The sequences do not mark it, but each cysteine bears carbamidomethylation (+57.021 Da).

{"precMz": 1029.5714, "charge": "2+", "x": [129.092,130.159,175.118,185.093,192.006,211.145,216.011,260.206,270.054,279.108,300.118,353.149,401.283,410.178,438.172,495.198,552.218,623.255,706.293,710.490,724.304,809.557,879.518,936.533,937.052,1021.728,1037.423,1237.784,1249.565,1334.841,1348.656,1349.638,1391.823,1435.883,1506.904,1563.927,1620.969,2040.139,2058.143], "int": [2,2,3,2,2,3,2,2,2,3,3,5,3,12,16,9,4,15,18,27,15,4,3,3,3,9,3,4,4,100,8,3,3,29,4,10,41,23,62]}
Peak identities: y1 +R 175.118 | y3 +LL 401.283 | y6 +PLV 710.490 | y7 +V 809.557 | y9 +VL 1021.728 | y11 +SE 1237.784 | y12 +P 1334.841 | y13 +T 1435.883 | y14 +A 1506.904 | y15 +G 1563.927 | y16 +G 1620.969 | y17++ +H 879.518 | y19++ +GG 936.533 | b5 438.172 | b6 +G 495.198 | b7 +G 552.218 | b8 +A 623.255 | b9 +T 724.304 | b12 +PSE 1037.423 | b14 +VL 1249.565 | b15 +V 1348.656 | b9-H2O 706.293 | a5 410.178 | int PS 185.093 | int PL 211.145
Putative peptide: DAGGHGGATPSEVLVPLVLLR (almost certain)
Formula: C91H152N26O28 | Explained intensity: 75% | Cleavages seen: 13 of 20 | Protein match: GPI ethanolamine phosphate transferase 2 isoform X1 (LOC113494691, A0A7E5VKR7) | Neutral mass: 2057.128 Da | Order taken from the database: D1-A2, S11-E12, V13-L14, P16-V18

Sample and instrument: Species in the dataset: Spodoptera frugiperda and Trichoplusia ni. Proteolytic enzyme: trypsin. These are deconvoluted peaks, so an ion of higher charge, the precursor included, can appear at its 1+ m/z.